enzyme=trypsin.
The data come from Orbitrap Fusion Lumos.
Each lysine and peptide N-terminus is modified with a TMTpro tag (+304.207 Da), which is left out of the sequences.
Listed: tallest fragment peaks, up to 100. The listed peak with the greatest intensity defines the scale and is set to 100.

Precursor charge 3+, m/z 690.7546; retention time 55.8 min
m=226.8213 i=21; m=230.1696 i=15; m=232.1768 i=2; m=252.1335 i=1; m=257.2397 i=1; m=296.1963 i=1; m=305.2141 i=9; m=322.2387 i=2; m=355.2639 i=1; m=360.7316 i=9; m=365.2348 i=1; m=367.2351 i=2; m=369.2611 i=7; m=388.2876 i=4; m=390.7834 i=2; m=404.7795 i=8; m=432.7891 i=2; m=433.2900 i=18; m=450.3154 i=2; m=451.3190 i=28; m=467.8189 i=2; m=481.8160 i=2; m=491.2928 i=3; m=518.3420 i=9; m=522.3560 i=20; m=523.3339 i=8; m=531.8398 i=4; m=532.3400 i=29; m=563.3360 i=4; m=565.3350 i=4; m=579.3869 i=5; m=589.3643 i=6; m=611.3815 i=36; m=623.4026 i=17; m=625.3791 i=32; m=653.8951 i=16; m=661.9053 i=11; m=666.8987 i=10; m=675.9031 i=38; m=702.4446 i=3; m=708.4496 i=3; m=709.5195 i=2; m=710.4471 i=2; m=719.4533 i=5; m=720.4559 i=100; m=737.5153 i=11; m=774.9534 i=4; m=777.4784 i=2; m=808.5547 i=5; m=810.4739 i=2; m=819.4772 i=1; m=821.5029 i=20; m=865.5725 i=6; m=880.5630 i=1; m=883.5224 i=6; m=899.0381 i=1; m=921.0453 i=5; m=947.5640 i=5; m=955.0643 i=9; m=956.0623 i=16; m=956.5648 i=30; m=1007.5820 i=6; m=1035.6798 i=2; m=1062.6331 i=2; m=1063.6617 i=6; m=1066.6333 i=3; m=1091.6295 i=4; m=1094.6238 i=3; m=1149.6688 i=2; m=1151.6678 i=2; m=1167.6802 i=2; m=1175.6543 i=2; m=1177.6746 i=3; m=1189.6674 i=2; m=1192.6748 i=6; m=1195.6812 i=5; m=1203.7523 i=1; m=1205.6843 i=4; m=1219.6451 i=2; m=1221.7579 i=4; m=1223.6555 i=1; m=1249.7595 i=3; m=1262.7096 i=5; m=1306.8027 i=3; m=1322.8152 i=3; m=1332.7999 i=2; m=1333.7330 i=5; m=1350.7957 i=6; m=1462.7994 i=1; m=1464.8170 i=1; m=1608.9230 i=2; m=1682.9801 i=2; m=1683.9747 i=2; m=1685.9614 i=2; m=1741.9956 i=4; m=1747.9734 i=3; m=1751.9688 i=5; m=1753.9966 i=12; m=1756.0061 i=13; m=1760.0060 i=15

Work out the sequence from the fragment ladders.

The 3+ precursor at m/z 690.7546 corresponds to a neutral mass of 2069.242 Da.

y ions: C-terminus first, starting mass water plus a proton (19.018):
y1 451.3190: +432.3012 = K(+304.21)
y2 522.3560: +71.0370 = A
y3 623.4026: +101.0466 = T
y4 720.4559: +97.0533 = P
y5 821.5029: +101.0470 = T
y6 1007.5820: +186.0791 = W
y8 1205.6843: +198.1023 = a gap, perhaps P + T
y9 1262.7096: +57.0253 = G
y10 1333.7330: +71.0234 = A
From the final y ion to the whole peptide (MH+): 736.52 = K(+304.21) with the terminal +304.21

b ladder, read from the N-terminal end, beginning with a proton (1.007):
b1 737.5153: +736.5080 = K(+304.21) with the terminal +304.21
b2 808.5547: +71.0394 = A
b3 865.5725: +57.0178 = G
b(n) 1249.7595: +384.1870 = residues not identified by this step
b(n) 1350.7957: +101.0362 = T

Together the steps give KAG(198.1023 Da)WTPTAK, with each open stretch written as its mass.

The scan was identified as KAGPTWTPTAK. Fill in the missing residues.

198.1023: PT, 198.100 by calculation
The whole peptide comes to 2069.245 Da, against 2069.242 measured.

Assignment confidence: secure
Interpreted peaks:
intact tag 305.2141
y(4)++ 360.7316
b(1)++ 369.2611
b(2)++ 404.7795
b(3)++ 433.2900
y(1) 451.3190
b(4)++ 481.8160
y(2) 522.3560
b(5)-H2O++ 523.3339
b(5)++ 532.3400
y(3) 623.4026
b(6)++ 625.3791
b(7)-H2O++ 666.8987
b(7)++ 675.9031
y(4)-H2O 702.4446
a(1) 709.5195
y(4) 720.4559
b(1) 737.5153
b(9)++ 774.9534
b(2) 808.5547
b(10)++ 810.4739
y(5) 821.5029
b(3) 865.5725
y(6) 1007.5820
y(8) 1205.6843
a(6) 1221.7579
b(6) 1249.7595
y(9) 1262.7096
b(7)-H2O 1332.7999
y(10) 1333.7330
b(7) 1350.7957